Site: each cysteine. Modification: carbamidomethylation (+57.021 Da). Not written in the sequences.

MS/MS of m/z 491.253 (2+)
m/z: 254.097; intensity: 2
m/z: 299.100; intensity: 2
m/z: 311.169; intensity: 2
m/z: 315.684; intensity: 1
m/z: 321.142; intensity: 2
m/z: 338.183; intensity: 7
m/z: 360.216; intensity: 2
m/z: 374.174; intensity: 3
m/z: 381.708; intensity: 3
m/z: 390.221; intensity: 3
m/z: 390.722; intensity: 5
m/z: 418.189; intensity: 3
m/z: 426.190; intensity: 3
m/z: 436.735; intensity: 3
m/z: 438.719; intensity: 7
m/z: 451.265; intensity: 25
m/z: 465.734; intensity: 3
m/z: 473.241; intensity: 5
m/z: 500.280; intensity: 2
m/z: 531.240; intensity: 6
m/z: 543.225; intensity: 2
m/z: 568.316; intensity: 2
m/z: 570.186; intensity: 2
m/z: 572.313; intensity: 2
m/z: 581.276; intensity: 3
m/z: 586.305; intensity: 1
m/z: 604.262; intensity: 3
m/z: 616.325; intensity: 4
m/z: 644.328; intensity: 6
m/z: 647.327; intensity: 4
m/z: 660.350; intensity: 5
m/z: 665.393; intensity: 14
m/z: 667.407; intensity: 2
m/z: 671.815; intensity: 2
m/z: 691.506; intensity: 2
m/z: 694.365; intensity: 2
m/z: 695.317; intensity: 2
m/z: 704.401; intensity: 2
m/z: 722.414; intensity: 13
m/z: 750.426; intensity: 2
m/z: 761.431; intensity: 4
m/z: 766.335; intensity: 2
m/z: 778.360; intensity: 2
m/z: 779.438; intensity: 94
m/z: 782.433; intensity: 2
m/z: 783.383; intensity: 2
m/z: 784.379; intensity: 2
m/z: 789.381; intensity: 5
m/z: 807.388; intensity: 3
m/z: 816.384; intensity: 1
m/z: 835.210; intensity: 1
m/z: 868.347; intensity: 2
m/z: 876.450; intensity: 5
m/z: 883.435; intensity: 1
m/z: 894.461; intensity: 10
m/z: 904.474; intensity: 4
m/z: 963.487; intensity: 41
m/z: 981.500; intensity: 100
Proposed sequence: SDGGK[+86.0368]LYR (90%)
Modifications: hydroxyisobutyrylation on K5 | Calculated monoisotopic mass: 980.4927 Da | Protein: Calbindin (Calb1, P12658) | Residues: 242-249 | Organism: Mus musculus | Observed mass: 980.491 Da
Ions assigned: parent = 981.500, y6 = 779.438, y3 = 451.265, y4 = 665.393, y5 = 722.414, y7 = 894.461, y2 = 338.183, b5 = 531.240, b6 = 644.328, y7-H2O = 876.450, b7-H2O = 789.381, a6 = 616.325, y6^2 = 390.221, b7 = 807.388, y6-NH3^2 = 381.708, b4-H2O = 299.100

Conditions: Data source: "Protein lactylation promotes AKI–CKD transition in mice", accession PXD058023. Species of origin: Mus musculus. Sample conditions: material: kidney. Digested with trypsin. For these measurements the instrument was timsTOF Pro. Multiply charged fragments may be listed at their singly charged m/z, since the data were charge-deconvoluted.